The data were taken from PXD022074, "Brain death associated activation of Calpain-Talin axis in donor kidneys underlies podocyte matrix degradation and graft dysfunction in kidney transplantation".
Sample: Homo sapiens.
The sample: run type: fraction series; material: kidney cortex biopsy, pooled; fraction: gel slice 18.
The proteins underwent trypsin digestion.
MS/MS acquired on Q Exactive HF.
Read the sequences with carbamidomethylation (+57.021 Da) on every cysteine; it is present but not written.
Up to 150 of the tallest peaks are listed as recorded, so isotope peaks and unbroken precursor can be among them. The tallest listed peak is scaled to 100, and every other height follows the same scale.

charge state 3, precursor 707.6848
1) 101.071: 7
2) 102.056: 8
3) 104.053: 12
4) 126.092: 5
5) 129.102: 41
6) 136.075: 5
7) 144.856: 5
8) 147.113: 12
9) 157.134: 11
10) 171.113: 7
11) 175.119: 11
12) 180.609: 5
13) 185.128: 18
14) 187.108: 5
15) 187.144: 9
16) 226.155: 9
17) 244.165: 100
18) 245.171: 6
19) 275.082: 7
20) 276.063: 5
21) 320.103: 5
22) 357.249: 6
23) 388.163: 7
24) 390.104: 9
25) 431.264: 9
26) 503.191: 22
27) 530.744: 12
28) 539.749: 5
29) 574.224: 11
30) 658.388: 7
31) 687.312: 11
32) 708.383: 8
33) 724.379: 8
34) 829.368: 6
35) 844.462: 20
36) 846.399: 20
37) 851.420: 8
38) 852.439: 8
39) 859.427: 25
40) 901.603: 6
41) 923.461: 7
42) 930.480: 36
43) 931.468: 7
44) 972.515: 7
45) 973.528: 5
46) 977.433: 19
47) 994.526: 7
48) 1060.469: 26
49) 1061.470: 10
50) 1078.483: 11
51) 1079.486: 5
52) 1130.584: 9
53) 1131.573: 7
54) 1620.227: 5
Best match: [+42.0106]-KFLDGNEMTLADCNLLPK (60%); something unlisted (40%)
Neutral mass: 2120.033 Da
Annotation: E immonium 102.056; M immonium 104.053; y1-H2O 129.102; y1 147.113; int(LA-CO) 157.134; b1 171.113; int(LA) 185.128; y2-H2O 226.155; y2 244.165; int(CN) 275.082; int(DC) 276.063; y3 357.249; int(CNL) 388.163; b3 431.264; int(DCNL) 503.191; b9-H2O 2+ 530.744; b9 2+ 539.749; b7-NH3 829.368; b7 846.399; y7 859.427; y8 930.480; b8 977.433; b9-H2O 1060.469; b9-H2O 13C 1061.470; b9 1078.483; b9 13C 1079.486